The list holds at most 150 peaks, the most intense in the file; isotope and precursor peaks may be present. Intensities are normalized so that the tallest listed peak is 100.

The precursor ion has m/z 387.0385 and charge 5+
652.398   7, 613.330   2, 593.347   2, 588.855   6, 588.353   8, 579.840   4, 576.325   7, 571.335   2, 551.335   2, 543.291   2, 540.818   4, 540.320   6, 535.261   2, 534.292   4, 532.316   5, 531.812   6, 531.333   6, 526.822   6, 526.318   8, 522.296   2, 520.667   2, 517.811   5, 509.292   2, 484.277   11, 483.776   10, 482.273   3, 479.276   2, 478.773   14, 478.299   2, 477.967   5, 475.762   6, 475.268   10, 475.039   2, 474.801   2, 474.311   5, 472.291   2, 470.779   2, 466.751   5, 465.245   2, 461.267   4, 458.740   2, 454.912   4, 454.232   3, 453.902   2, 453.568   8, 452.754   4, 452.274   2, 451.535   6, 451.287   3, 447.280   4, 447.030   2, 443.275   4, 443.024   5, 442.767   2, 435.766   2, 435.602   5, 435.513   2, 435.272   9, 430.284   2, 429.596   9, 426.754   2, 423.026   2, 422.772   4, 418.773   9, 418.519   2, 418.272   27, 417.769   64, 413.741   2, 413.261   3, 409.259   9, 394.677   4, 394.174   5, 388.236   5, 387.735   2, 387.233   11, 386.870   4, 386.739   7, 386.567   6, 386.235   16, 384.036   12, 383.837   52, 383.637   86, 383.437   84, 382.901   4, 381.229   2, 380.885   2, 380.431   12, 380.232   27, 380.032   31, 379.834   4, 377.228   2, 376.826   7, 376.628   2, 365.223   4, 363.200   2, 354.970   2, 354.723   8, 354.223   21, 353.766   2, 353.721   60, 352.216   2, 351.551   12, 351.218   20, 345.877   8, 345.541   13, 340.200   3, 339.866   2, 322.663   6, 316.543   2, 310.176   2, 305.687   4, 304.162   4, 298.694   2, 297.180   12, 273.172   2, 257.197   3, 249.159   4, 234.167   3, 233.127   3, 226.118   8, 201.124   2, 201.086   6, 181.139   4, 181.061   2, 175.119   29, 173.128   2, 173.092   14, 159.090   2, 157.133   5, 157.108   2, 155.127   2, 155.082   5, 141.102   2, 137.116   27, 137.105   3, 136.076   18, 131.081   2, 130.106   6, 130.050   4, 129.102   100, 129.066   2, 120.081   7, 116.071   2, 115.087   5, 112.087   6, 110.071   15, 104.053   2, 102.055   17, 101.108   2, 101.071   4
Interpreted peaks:
101.108,imm. K
102.055,a1
112.087,imm. R-NH3
136.076,imm. Y
157.108,y1-H2O
175.119,y1
257.197,internal-KK
297.180,y4++
305.687,b5-H2O++
316.543,y7+++
353.721,y5++
354.223,y5++ isotope
354.723,y5++ 2nd isotope
383.437,p-H2O^5
383.637,p-NH3^5
383.837,p-NH3^5 isotope
384.036,p-NH3^5 2nd isotope
413.261,y3-NH3
417.769,y6++
418.272,y6++ isotope
418.773,y6++ 2nd isotope
426.754,b7-H2O++
430.284,y3
435.272,y10+++
435.602,y10+++ isotope
435.766,b7++
474.311,y7++
477.967,y11+++
478.299,y11+++ isotope
482.273,b4-H2O
483.776,b8-H2O++
484.277,b8-H2O++ isotope
520.667,y12+++
531.333,y8++
540.320,b9-H2O++
540.818,b9-H2O++ isotope
576.325,y4-NH3
579.840,y9-NH3++
588.353,y9++
588.855,y9++ isotope
593.347,y4
652.398,y10++
Assignment: ENKKKKNNIKLYVRR 0.99
Molecular formula: C85H151N29O22 | Calculated monoisotopic mass: 1930.1588 Da

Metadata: The sample originates from Homo sapiens. Experimental condition: strain: MCF-7; material: cell lysate; method: SILAC, Q Exactive; silac pair: MCF-7 vs MCF-7 control. Fragmentation type: HCD.